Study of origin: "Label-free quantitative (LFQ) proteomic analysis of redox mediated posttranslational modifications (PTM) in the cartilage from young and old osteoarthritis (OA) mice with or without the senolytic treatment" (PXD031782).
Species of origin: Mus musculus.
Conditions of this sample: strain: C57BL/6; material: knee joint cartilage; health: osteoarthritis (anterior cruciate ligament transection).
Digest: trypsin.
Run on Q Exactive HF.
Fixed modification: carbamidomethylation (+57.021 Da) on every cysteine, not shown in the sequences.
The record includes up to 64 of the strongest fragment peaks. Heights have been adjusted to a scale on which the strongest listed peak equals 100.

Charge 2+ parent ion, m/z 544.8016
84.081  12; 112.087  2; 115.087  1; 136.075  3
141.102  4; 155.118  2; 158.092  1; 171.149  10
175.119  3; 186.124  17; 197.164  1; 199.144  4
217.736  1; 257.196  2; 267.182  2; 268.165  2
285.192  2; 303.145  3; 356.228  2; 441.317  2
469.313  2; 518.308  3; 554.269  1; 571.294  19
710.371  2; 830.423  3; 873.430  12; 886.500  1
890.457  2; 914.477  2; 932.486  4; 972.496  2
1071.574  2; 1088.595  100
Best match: VVYRPQGGGR
Match probability: 90%
Modifications: none
Explained intensity: 72%
Cleavages seen: 3 of 9
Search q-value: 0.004
Interpreted peaks: 112.09 imm(R-NH3), 136.08 imm(Y), 158.09 y1-NH3, 171.15 a2, 175.12 y1, 199.14 b2, 518.31 b4, 554.27 y6-NH3, 571.29 y6, 710.37 y7-NH3, 873.43 y8-NH3, 890.46 y8, 914.48 b9, 972.50 y9-NH3, 1088.60 precursor